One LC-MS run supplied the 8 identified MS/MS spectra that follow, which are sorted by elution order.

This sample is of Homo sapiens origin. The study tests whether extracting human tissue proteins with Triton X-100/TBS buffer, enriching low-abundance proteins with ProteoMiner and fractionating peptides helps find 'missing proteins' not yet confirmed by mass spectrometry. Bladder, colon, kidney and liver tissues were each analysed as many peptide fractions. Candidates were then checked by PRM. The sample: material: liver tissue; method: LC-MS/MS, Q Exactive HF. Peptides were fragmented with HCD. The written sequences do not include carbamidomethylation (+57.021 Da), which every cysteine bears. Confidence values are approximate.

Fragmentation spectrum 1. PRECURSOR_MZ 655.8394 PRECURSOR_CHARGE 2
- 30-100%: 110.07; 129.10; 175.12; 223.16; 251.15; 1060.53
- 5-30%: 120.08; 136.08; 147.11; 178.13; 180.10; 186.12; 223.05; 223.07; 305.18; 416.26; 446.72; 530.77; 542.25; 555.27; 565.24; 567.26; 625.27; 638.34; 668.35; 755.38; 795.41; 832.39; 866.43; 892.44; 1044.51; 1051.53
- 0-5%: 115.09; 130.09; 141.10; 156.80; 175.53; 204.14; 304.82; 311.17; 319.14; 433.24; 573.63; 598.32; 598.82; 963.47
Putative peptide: HLPAHSHDLQR
Confidence: 99%
Elemental formula: C56H87N21O16
Bond coverage: 7 of 10
Neutral mass: 1309.664 Da
Assignments: Imm-H 110.07, y(1) 175.12, a(2) 223.16, b(2) 251.15, y(3) 416.26, y(7)^2+ 446.72, y(9)^2+ 530.77, y(5) 668.35, y(6) 755.38, y(7) 892.44, y(8) 963.47, y(9) 1060.53

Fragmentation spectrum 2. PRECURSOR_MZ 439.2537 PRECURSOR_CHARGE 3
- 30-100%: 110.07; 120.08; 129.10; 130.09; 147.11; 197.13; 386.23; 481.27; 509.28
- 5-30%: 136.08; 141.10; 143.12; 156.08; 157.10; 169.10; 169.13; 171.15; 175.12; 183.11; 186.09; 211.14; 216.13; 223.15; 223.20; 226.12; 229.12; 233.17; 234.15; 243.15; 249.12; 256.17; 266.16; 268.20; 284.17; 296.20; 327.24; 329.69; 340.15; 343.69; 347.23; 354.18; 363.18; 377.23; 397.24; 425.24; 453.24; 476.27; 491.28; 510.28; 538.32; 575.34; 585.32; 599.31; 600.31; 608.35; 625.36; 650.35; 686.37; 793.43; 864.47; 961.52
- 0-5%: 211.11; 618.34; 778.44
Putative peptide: VGVVPAGQVPQHK
Confidence: 99%
Elemental formula: C59H98N18O16
Bond coverage: 9 of 12
Neutral mass: 1314.739 Da
Assignments: Imm-H 110.07, a(2) 129.10, y(1)-17 130.09, internal-PA-28 141.10, y(1) 147.11, b(2) 157.10, internal-PA 169.10, internal-VP-28 169.13, internal-GQ 186.09, internal-VP 197.13, internal-PQ 226.12, b(3) 256.17, y(2)-18 266.16, y(2) 284.17, internal-VVP 296.20, internal-PAGQ 354.18, internal-PQH 363.18, internal-QVPQ 453.24, y(9)^2+ 481.27, y(4)-18 491.28, y(4) 509.28, b(12)^2+ 585.32, y(5) 608.35, y(7) 793.43, y(8) 864.47, y(9) 961.52

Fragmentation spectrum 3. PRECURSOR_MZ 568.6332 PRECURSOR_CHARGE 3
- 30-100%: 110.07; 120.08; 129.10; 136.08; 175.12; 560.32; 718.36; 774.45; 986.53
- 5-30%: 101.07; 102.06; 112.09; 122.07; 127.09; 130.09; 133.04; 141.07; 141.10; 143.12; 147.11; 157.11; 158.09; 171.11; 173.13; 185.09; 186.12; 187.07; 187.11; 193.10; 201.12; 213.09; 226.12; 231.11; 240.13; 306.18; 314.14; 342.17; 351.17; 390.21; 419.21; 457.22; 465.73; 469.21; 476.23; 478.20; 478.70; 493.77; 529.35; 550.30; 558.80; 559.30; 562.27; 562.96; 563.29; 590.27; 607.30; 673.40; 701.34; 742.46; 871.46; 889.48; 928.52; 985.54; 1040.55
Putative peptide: RFDGNKPDTLGLNTR
Confidence: 99%
Elemental formula: C72H118N24O24
Bond coverage: 10 of 14
Neutral mass: 1702.878 Da
Assignments: Imm-R-17 112.09, Imm-F 120.08, internal-LG-28 143.12, y(1)-18 157.11, y(1)-17 158.09, internal-LG 171.11, y(1) 175.12, internal-PD-28 185.09, internal-PD 213.09, internal-PDT 314.14, b(6)-17^2+ 351.17, y(3) 390.21, b(3) 419.21, b(8)-17^2+ 457.22, b(8)^2+ 465.73, b(4) 476.23, y(9)^2+ 493.77, y(5) 560.32, p-17^3+ 562.96, b(5) 590.27, y(6) 673.40, b(6)-17 701.34, b(6) 718.36, y(7) 774.45, y(8)-18 871.46, y(8) 889.48, y(9) 986.53

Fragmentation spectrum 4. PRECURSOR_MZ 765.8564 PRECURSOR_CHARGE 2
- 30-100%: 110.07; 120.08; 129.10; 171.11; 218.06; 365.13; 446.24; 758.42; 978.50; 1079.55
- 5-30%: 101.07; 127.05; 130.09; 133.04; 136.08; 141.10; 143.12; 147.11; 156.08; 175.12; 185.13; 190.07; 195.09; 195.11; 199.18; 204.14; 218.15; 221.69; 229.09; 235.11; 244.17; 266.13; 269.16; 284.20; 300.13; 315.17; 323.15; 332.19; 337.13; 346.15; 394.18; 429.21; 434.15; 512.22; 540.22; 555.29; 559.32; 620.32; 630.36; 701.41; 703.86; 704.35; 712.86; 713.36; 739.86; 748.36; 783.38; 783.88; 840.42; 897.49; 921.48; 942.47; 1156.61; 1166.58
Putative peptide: CGFSTGYGAAINNAK
Confidence: 99%
Elemental formula: C65H99N19O22S
Bond coverage: 12 of 14
Neutral mass: 1529.698 Da
Assignments: Imm-F 120.08, y(1)-18 129.10, y(1)-17 130.09, a(1) 133.04, Imm-Y 136.08, y(1) 147.11, internal-AI 185.13, a(2) 190.07, b(2) 218.06, y(2) 218.15, internal-NN 229.09, internal-FS 235.11, internal-NNA 300.13, y(3)-17 315.17, y(3) 332.19, a(3) 337.13, b(3) 365.13, y(4)-17 429.21, b(4)-18 434.15, y(4) 446.24, y(5) 559.32, y(6) 630.36, y(8) 758.42, y(9) 921.48, y(10) 978.50, y(11) 1079.55, y(12) 1166.58

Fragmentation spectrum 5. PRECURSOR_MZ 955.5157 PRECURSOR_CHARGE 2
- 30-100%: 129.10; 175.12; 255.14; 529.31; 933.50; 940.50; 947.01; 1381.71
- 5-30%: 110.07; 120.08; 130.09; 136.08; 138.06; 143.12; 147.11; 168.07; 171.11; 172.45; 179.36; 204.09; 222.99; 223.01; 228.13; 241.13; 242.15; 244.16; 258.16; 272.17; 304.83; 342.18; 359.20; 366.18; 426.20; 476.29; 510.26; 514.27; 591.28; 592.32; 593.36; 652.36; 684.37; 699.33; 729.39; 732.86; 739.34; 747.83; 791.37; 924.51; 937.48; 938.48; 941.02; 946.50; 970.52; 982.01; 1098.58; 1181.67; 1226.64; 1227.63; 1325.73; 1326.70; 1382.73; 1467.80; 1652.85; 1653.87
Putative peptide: TRGQAAVQQLQAEGLSPR
Confidence: 99%
Elemental formula: C79H136N28O27
Bond coverage: 12 of 17
Neutral mass: 1909.017 Da
Assignments: internal-AV-28 143.12, internal-AV 171.11, y(1) 175.12, internal-VQ 228.13, b(2)-17 241.13, internal-QL 242.15, y(2)-17 255.14, b(2) 258.16, y(2) 272.17, y(3)-17 342.18, y(3) 359.20, b(4)-17 426.20, b(5) 514.27, y(5) 529.31, b(7) 684.37, y(7) 729.39, b(9) 940.50, p-18^2+ 946.50, p-17^2+ 947.01, y(9) 970.52, y(10) 1098.58, y(11) 1226.64, y(12) 1325.73, b(13) 1381.71, y(14) 1467.80, y(16) 1652.85

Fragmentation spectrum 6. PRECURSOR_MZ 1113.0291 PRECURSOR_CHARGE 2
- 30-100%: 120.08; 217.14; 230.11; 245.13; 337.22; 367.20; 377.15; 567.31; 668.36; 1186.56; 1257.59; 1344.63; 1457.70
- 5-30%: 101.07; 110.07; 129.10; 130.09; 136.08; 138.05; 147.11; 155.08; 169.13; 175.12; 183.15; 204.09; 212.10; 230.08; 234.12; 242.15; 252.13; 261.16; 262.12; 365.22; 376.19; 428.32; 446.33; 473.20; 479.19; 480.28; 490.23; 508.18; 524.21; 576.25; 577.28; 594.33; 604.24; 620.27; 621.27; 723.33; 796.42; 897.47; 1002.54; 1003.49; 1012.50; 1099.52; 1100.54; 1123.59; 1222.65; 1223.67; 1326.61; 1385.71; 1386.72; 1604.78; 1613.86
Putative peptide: LMFNDFLSASSDTQTSLYKG
Confidence: 99%
Elemental formula: C98H149N23O34S
Bond coverage: 14 of 19
Neutral mass: 2224.044 Da
Assignments: Imm-Q 101.07, Imm-F 120.08, Imm-Y 136.08, internal-TQ-18 212.10, a(2) 217.14, internal-ND 230.08, internal-TQ 230.11, internal-FN-28 234.12, b(2) 245.13, internal-FL 261.16, internal-FN 262.12, y(3) 367.20, internal-DFL 376.19, internal-FND 377.15, y(4) 480.28, internal-NDFL 490.23, internal-MFND 508.18, internal-FNDF 524.21, y(5) 567.31, b(5)-17 604.24, b(5) 621.27, y(6) 668.36, y(7) 796.42, y(8) 897.47, y(9) 1012.50, y(10) 1099.52, y(11) 1186.56, y(12) 1257.59, y(13)-18 1326.61, y(13) 1344.63, y(14) 1457.70, y(15) 1604.78

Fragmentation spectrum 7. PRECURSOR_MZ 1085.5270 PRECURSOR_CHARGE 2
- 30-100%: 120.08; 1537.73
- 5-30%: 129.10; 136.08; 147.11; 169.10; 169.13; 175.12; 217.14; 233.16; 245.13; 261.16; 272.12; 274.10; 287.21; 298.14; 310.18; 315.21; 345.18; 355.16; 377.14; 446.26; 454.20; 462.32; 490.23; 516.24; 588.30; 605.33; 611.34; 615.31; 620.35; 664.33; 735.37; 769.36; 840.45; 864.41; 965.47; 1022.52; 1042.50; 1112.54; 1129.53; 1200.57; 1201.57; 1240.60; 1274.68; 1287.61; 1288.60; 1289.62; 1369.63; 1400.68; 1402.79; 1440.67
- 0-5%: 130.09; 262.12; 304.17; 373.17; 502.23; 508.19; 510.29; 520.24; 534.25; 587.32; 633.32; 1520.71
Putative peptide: FLTDGVPAEGAFTEDFQGLR
Confidence: 99%
Elemental formula: C98H144N24O32
Bond coverage: 12 of 19
Neutral mass: 2169.039 Da
Assignments: Imm-F 120.08, internal-PA 169.10, y(1) 175.12, a(2) 233.16, b(2) 261.16, internal-DGV 272.12, internal-TDG 274.10, internal-PAE 298.14, internal-PAEG 355.16, internal-TDGV 373.17, b(5)-18 516.24, b(5) 534.25, a(6) 605.33, b(6)-18 615.31, y(5) 620.35, b(6) 633.32, y(6) 735.37, y(14)^2+ 769.36, y(7) 864.41, y(8) 965.47, y(9) 1112.54, y(11) 1240.60, b(13)-18 1288.60, y(12) 1369.63, y(13) 1440.67, y(14)-17 1520.71, y(14) 1537.73

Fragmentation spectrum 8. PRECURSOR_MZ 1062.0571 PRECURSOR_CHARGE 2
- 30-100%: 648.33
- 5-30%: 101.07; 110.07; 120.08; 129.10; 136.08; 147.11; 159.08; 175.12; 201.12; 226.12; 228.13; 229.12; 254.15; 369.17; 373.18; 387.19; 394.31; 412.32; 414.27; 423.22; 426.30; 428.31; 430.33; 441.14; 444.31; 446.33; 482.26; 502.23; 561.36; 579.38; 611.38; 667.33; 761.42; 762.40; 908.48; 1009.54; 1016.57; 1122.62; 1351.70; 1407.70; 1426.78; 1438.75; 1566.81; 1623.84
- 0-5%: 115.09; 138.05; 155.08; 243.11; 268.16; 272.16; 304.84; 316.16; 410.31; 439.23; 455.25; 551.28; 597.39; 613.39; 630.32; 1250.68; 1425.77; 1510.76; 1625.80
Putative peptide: GTLDLGGASTQITFLPQFEK
Confidence: 99%
Elemental formula: C96H151N23O31
Bond coverage: 16 of 19
Neutral mass: 2122.100 Da
Assignments: Imm-Q 101.07, Imm-F 120.08, y(1)-18 129.10, y(1) 147.11, b(2) 159.08, internal-LD-28 201.12, internal-PQ 226.12, internal-LGG 228.13, internal-LD 229.12, b(3)-18 254.15, b(3) 272.16, b(4)-18 369.17, internal-PQF 373.18, b(4) 387.19, y(3) 423.22, b(5)-18 482.26, internal-PQFE 502.23, y(4) 551.28, y(5)-18 630.32, y(5) 648.33, b(8)-18 667.33, y(6) 761.42, y(7) 908.48, y(8) 1009.54, y(9) 1122.62, y(10) 1250.68, y(11) 1351.70, y(12) 1438.75, y(14) 1566.81, y(15) 1623.84